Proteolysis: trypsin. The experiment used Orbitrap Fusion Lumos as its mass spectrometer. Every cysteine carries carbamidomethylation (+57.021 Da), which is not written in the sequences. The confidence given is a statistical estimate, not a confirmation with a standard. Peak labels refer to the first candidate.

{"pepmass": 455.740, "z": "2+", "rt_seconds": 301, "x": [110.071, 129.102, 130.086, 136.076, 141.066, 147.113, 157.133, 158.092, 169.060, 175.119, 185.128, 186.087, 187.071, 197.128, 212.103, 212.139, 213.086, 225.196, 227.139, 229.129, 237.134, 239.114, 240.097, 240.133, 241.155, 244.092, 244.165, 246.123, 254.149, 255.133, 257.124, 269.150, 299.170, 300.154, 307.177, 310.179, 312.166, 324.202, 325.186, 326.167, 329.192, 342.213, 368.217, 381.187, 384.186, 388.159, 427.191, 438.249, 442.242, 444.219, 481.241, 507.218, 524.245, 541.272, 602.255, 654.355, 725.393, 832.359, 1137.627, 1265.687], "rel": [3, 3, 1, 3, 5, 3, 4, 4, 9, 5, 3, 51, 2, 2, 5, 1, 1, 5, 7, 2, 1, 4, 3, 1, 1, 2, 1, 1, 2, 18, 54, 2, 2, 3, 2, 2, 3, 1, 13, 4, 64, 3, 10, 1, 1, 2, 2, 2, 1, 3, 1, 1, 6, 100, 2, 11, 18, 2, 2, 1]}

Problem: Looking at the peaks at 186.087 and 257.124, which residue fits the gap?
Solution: The step is 71.037; alanine (A) has residue mass 71.037 and matches it.

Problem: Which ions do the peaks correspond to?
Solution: 175.12 is y1 +R, 329.19 is y3 +GP, 444.22 is y4 +D, 541.27 is y5 +P, 654.36 is y6 +I, 725.39 is y7 +A, 186.09 is b2 +AN, 257.12 is b3 +A, 312.17 is y3-NH3, 427.19 is y4-NH3, 524.25 is y5-NH3, 169.06 is b2-NH3, 239.11 is b3-H2O, 240.10 is b3-NH3, 158.09 is a2, 229.13 is a3, 157.13 is int. AI-CO, 185.13 is int. AI, 213.09 is int. PD, 299.17 is int. NAI

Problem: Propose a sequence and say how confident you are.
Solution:
  ANAIPDGPR, probability 99%

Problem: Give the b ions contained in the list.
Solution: b2 and b3.

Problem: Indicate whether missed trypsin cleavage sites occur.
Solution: The peptide contains none.

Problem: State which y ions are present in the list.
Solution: y1, y3, y4, y5, y6 and y7.